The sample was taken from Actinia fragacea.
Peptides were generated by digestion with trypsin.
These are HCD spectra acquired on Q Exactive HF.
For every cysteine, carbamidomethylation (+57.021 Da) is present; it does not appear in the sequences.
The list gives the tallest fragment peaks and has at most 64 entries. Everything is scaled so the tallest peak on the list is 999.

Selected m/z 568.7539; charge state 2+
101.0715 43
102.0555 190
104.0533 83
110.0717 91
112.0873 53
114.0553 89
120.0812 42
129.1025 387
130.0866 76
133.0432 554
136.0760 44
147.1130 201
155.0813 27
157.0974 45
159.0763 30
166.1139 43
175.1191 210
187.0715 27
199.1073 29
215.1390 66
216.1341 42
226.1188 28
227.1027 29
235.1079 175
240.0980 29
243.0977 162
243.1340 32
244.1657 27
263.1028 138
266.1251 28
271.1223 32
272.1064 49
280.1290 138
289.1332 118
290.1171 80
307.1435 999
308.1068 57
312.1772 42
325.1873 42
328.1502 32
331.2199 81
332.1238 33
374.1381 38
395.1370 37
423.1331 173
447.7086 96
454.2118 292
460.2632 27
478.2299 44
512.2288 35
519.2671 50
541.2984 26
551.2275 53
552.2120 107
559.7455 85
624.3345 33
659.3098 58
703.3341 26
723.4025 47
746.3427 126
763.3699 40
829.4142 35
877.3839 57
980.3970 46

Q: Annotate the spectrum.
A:
y1+ 175.1191
immonium E 102.0555
b2+ 243.0977
y6-NH3+ 746.3427
y7++ 447.7086
b1+ 114.0553
precursor-H2O++ 559.7455
immonium M 104.0533
y2+ 331.2199
y5-NH3+ 659.3098
y7-NH3+ 877.3839
immonium R-NH3 112.0873
y6+ 763.3699
b3+ 374.1381
y8++ 512.2288
y3+ 460.2632

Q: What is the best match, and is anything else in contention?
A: [Acetyl]-AEMSSEERR
Probability correct: 99%
Not ruled out: none

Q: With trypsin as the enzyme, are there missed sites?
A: 1, on the C-terminal side of R8.

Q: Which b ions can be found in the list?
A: b1, b2 and b3.

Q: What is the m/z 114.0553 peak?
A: Ion b1+ is the peak at m/z 114.0553: the first residue (A), charge 1+.